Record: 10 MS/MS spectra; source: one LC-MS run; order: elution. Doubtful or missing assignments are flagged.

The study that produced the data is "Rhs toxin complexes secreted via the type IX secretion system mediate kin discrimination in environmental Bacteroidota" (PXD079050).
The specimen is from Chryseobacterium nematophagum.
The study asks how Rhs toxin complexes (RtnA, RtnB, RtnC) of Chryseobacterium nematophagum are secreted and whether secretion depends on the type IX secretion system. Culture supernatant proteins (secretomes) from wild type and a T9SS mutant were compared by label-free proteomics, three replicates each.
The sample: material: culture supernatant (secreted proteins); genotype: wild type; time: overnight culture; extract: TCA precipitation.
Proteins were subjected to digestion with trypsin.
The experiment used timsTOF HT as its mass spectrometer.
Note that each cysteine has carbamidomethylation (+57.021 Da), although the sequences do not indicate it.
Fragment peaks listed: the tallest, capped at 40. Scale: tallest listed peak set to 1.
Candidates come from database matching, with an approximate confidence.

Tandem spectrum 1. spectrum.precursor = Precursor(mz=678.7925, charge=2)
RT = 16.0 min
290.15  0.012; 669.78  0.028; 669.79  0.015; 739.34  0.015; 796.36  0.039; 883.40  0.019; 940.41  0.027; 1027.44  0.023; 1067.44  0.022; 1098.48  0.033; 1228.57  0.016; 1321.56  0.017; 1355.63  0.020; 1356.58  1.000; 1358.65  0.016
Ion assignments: 290.15: y2, 1067.44: b10, 669.78: precursor-18^2, 1356.58: precursor
Possible peptides:
#1 RDGASQYSSDDR, probability 60%

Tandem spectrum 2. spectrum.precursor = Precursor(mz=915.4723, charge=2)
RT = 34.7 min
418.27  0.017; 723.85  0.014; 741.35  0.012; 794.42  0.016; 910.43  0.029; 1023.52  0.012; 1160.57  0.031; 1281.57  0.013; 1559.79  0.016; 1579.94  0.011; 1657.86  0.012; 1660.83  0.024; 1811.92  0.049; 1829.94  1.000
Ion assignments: 418.27: y4, 1657.86: y15, 1281.57: b12-18, 741.35: b14-18^2, 1829.94: precursor
Possible peptides:
#1 TAAFDQKDYATSISLAK, probability 60%
Another precursor seems to contribute: GITINTAHIEYETVNR/2 at m/z 915.97, with 910.43: y7, 1160.57: y9, 1559.79: y13, 1660.83: y14

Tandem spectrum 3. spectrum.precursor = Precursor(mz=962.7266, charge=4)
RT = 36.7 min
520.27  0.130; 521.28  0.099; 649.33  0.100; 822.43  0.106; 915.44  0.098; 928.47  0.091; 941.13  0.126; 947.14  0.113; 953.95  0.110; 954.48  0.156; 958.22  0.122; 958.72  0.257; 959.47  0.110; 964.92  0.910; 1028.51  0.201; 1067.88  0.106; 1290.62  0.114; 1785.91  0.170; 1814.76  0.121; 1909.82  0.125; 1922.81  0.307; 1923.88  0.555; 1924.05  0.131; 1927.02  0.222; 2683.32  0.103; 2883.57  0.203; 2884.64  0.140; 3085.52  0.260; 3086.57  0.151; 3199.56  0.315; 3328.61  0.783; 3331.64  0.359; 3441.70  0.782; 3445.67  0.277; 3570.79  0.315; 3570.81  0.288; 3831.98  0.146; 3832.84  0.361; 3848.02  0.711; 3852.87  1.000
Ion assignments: 915.44: y7, 1028.51: y8, 3085.52: y28, 3199.56: y29, 3328.61: y30, 3441.70: y31, 520.27: b4, 649.33: b5, 1290.62: b11, 2683.32: b25, 3086.57: b29-18, 958.22: precursor-18^4
Possible peptides:
#1 YDKIENGVNTRPQATYTFSLAAGNAHIGNYKYDR, probability 60%

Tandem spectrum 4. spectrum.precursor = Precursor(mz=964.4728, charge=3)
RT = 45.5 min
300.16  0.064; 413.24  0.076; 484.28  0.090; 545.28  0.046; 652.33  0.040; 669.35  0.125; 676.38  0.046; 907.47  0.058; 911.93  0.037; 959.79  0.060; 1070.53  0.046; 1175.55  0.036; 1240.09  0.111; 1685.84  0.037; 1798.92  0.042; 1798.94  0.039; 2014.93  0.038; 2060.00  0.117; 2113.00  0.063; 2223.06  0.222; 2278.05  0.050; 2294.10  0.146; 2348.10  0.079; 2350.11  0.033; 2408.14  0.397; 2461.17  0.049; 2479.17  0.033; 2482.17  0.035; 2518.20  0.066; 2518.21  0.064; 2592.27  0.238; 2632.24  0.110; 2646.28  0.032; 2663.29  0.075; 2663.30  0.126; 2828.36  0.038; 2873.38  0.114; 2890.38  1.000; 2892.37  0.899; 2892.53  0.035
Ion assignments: 1685.84: y17, 1798.92: y18, 2060.00: y20, 2223.06: y21, 2294.10: y22, 2408.14: y23, 2479.17: y24, 1240.09: y24^2, 2592.27: y25, 2663.30: y26, 300.16: b3, 413.24: b4, 484.28: b5, 669.35: b7, 2461.17: y24-18, 2646.28: y26-17, 652.33: b7-17
Possible peptides:
#1 DLALANAYNM(+15.99)IDEDGINGGAPAKLEATK, probability 90%
Modifications: oxidation on M10 | Chemical formula: C123H199N33O45S | Monoisotopic mass: 2890.4019 Da | Stretches of unproven order: D1-L2, N9-M10, D12-K28
Another precursor seems to contribute: M(+15.99)LNGLAYVSYHTNDNLYGSSPYGALR/3 at m/z 964.79, with 545.28: b5, 676.38: y6, 907.47: y9, 1070.53: y10, 2014.93: y18, 2348.10: y21, 2518.21: y23, 2632.24: y24

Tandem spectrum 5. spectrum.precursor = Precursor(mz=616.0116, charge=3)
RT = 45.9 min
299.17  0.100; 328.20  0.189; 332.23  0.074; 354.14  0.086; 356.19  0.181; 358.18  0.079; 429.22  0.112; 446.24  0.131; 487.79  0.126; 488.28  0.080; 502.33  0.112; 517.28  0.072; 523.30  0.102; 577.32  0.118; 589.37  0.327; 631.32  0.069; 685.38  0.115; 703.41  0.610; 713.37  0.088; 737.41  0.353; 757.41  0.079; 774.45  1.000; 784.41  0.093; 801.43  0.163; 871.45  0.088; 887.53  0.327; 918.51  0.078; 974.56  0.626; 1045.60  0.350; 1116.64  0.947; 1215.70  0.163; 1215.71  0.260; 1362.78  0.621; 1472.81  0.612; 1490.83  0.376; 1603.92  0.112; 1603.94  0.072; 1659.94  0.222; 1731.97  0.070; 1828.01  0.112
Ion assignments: 332.23: y3, 502.33: y5, 589.37: y6, 703.41: y7, 774.45: y8, 887.53: y9, 974.56: y10, 487.79: y10^2, 1045.60: y11, 523.30: y11^2, 1116.64: y12, 1215.70: y13, 1362.78: y14, 1490.83: y15, 1603.92: y16, 1731.97: y18, 356.19: b5, 631.32: b7, 801.43: b9, 757.41: y8-17, 1472.81: y15-18, 737.41: y15-17^2, 713.37: b8-17, 328.20: a5, 299.17: GLQ internal, 446.24: GLQF internal
Possible peptides:
#1 GGAGLQFVAASIANSGLKGK, probability 99%
Modifications: none | Chemical formula: C81H136N24O25 | Monoisotopic mass: 1845.0108 Da | Stretches of unproven order: A3-G4, G16-L17, K18-K20

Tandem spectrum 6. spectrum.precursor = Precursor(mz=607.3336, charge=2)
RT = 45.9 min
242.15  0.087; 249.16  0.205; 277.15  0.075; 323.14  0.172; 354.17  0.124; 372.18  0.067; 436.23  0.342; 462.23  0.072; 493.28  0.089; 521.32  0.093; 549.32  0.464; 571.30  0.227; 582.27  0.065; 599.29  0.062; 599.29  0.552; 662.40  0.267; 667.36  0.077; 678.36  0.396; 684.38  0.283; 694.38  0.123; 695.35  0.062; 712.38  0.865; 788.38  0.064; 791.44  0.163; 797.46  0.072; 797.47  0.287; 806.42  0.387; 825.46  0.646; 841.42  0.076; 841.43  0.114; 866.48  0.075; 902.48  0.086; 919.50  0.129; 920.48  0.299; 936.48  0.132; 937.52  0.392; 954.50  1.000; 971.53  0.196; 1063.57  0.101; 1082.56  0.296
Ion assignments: 866.48: y7, 937.52: y8, 277.15: b2, 462.23: b4, 599.29: b5, 712.38: b6, 825.46: b7, 954.50: b8, 1082.56: b9, 372.18: y3-17, 919.50: y8-18, 920.48: y8-17, 582.27: b5-17, 695.35: b6-17, 936.48: b8-18, 249.16: a2, 571.30: a5, 684.38: a6, 797.47: a7, 323.14: ANH internal, 436.23: LANH internal, 493.28: HLLE internal
Possible peptides:
#1 YLANHLLEQI, probability 99%
Modifications: none | Chemical formula: C56H88N14O16 | Monoisotopic mass: 1212.6503 Da | Stretches of unproven order: Y1-L2

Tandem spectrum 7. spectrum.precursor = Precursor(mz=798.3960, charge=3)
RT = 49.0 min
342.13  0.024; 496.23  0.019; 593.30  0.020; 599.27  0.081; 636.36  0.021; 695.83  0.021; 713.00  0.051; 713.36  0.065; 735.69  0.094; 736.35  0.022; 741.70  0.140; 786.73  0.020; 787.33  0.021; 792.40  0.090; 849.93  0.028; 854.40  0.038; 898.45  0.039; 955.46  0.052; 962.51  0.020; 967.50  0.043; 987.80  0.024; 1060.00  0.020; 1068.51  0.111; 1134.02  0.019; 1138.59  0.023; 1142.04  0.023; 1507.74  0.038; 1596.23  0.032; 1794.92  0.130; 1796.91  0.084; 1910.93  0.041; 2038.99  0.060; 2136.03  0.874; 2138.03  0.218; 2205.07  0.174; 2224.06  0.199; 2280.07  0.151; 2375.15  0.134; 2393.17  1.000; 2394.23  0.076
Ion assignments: 496.23: y4, 1794.92: y16, 955.46: y17^2, 2038.99: y18, 2136.03: y19, 1068.51: y19^2, 741.70: y20^3, 2280.07: y21, 599.27: b6, 1060.00: y19-17^2, 2205.07: y20-18, 792.40: precursor-18^3, 2393.17: precursor
Possible peptides:
#1 IGSPEDPSNFVNAVIDKNSFDK, probability 90%
Modifications: none | Chemical formula: C105H161N27O37 | Monoisotopic mass: 2392.1547 Da | Stretches of unproven order: P7-N18, S19-K22

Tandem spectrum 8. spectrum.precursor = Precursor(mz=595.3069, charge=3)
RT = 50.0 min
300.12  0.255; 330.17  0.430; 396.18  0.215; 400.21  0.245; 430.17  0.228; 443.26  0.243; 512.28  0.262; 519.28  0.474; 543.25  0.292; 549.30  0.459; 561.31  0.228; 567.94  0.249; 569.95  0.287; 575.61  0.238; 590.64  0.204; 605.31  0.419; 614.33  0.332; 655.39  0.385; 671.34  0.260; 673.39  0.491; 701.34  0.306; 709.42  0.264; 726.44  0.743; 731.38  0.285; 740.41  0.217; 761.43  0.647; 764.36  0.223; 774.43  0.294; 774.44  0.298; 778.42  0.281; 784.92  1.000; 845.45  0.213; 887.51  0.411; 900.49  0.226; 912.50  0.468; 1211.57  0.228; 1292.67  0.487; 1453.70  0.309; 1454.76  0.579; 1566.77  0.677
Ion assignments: 655.39: y5, 726.44: y6, 912.50: y7, 671.34: y10^2, 1454.76: y11, 330.17: b3, 443.26: b4, 605.31: y9-17^2, 430.17: DQW internal
Possible peptides:
#1 SELLDQWWAPKPWK, probability 90%
Modifications: none | Chemical formula: C87H122N20O21 | Monoisotopic mass: 1782.9093 Da | Stretches of unproven order: S1-L3, D5-W7, P10-K14

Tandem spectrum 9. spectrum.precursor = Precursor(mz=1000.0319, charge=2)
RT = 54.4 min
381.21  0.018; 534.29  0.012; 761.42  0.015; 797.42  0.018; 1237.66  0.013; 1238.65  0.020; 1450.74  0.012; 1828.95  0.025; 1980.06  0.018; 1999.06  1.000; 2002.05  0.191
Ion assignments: 381.21: y3, 797.42: y7, 1238.65: y11, 1828.95: y16, 534.29: b5, 761.42: b7, 1999.06: precursor
Possible peptides:
#1 AVSIYLNPTKDAMTIFSK, probability 90%
Modifications: none | Chemical formula: C91H147N21O27S | Monoisotopic mass: 1998.0496 Da | Stretches of unproven order: A1-V2, S3-Y5, L6-N7, P8-D11, A12-I15, F16-K18

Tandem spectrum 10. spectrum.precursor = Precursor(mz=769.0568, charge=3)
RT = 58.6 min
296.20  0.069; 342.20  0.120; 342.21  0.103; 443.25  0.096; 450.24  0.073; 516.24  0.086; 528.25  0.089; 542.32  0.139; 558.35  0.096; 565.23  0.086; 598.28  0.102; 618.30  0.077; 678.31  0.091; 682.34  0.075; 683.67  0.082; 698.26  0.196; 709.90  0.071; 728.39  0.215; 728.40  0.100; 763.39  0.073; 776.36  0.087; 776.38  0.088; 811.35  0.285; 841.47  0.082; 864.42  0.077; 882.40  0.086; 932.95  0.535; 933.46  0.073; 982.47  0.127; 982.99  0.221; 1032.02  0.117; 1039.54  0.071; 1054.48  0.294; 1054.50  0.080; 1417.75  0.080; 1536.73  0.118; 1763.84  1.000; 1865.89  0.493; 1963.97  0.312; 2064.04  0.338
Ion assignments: 558.35: y4, 1763.84: y15, 932.95: y16^2, 1963.97: y17, 982.47: y17^2, 1032.02: y18^2, 342.20: b3, 542.32: b5, 763.39: precursor-17^3
Possible peptides:
#1 LEVVTPEEYMGDIVGDLNRR, probability 90%
Modifications: none | Chemical formula: C99H161N27O34S | Monoisotopic mass: 2304.1420 Da | Stretches of unproven order: L1-E2, P6-D16, L17-R20